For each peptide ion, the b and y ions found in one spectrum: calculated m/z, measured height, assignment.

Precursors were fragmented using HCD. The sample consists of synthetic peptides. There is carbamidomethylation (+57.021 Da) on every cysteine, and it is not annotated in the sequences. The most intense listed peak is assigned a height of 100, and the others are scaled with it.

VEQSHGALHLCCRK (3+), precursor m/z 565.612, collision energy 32
147.113 12 y1
229.118 51 b2
303.214 4 y2
357.177 16 b3
368.683 16 y5^2
437.213 19 y6^2
463.245 7 y3
480.238 17 b9^2
529.273 10 y8^2
557.784 61 y9^2
623.275 51 y4
626.314 68 y10^2
638.289 4 b6
669.830 100 y11^2
709.326 13 b7
733.859 78 y12^2
736.359 48 y5
798.380 51 y13^2
822.410 22 b8
873.418 27 y6
959.469 5 b9
986.502 14 y7
1057.539 6 y8
1114.561 14 y9

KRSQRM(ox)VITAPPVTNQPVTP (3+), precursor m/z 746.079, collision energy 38
116.071 79 y1
217.118 79 y2
413.239 9 y4
508.295 4 b8^2
541.298 4 y5
594.338 100 b10^2
642.864 23 b11^2
691.390 15 b12^2
740.924 56 b13^2
791.448 16 b14^2
848.470 33 b15^2
912.499 31 b16^2
961.025 5 b17^2
1015.583 8 b8

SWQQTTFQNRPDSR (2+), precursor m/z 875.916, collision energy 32
175.119 8 y1
262.151 100 y2
274.119 10 b2
402.177 6 b3
474.231 15 y4
675.331 3 y11^2
739.361 5 y12^2
1221.597 3 y10
1277.602 5 b10
1489.682 66 b12
1576.714 3 b13

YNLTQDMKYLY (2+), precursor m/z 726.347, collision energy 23
182.081 71 y1
278.114 100 b2
295.165 39 y2
391.198 39 b3
458.229 13 y3
492.245 22 b4
497.737 5 b8^2
579.268 73 b9^2
586.324 17 y4
587.794 11 y9^2
620.304 11 b5
635.810 73 b10^2
644.816 5 y10^2
735.331 11 b6
832.391 28 y6
866.371 15 b7
960.450 40 y7
994.466 29 b8
1061.497 77 y8
1157.530 94 b9
1174.581 43 y9
1270.614 59 b10
1288.624 6 y10

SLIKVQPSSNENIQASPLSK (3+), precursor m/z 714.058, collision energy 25
147.113 11 y1
201.123 22 b2
234.145 18 y2
314.207 9 b3
347.229 4 y3
365.708 9 y7^2
422.250 8 y8^2
427.261 4 b8^2
444.282 43 y4
479.272 7 y9^2
531.314 37 y5
541.371 18 b5
592.320 30 b11^2
600.815 5 y11^2
602.351 70 y6
649.341 25 b12^2
669.429 74 b6
705.883 49 b13^2
730.409 100 y7
736.373 42 y14^2
766.482 4 b7
769.912 6 b14^2
805.431 12 b15^2
843.493 27 y8
853.514 11 b8
940.546 12 b9
957.536 26 y9
970.526 12 y18^2
1054.589 9 b10
1086.579 8 y10
1183.632 11 b11
1200.622 5 y11
1287.654 6 y12
1297.675 15 b12
1410.759 5 b13

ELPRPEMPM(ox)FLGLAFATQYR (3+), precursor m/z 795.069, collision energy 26
175.119 7 y1
243.134 8 b2
338.182 13 y2
393.201 1 y6^2
427.215 1 b7^2
466.241 11 y3
475.742 3 b8^2
485.261 1 y8^2
496.288 5 b4
549.260 30 b9^2
567.289 36 y4
570.314 3 y10^2
622.794 47 b10^2
638.326 46 y5
679.336 32 b11^2
707.846 66 b12^2
722.383 4 b6
764.389 30 b13^2
765.892 15 y13^2
785.394 100 y6
799.907 35 b14^2
853.424 32 b7
856.431 82 y7
873.441 9 b15^2
908.960 6 b16^2
950.476 4 b8
959.484 1 b17^2
969.515 17 y8
1026.537 90 y9
1071.037 17 y18^2
1097.512 15 b9
1139.621 11 y10
1244.580 14 b10
1286.689 6 y11
1357.664 4 b11
1414.686 8 b12

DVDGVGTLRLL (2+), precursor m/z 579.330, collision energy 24
132.102 2 y1
215.103 20 b2
245.186 7 y2
330.130 10 b3
386.258 1 y7^2
387.151 30 b4
401.287 7 y3
414.769 1 y8^2
457.241 6 b9^2
472.282 5 y9^2
486.219 22 b5
513.783 3 b10^2
514.371 8 y4
521.816 1 y10^2
543.241 3 b6
615.419 9 y5
644.289 2 b7
672.440 100 y6
757.373 1 b8
771.509 8 y7
828.530 16 y8
913.474 6 b9
943.557 31 y9
1026.558 2 b10

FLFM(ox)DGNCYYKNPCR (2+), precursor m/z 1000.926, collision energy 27
175.119 8 y1
261.160 31 b2
408.228 14 b3
432.202 82 y3
546.245 58 y4
666.285 35 y10^2
670.291 11 b5
674.340 34 y5
797.316 35 y12^2
837.404 14 y6
870.850 100 y13^2
1160.498 15 y8
1331.562 57 y10
1446.589 41 y11
1569.650 27 b12

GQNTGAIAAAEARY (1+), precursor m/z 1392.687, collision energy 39
182.081 2 y1
186.087 41 b2
300.130 26 b3
338.182 18 y2
401.178 25 b4
409.219 100 y3
458.199 14 b5
529.237 35 b6
538.262 13 y4
609.299 13 y5
642.321 9 b7
680.336 14 y6
713.358 8 b8
751.373 13 y7
784.395 3 b9
855.432 3 b10
864.457 7 y8
935.495 5 y9
992.516 14 y10
1093.564 7 y11
1207.607 4 y12
1211.613 9 b13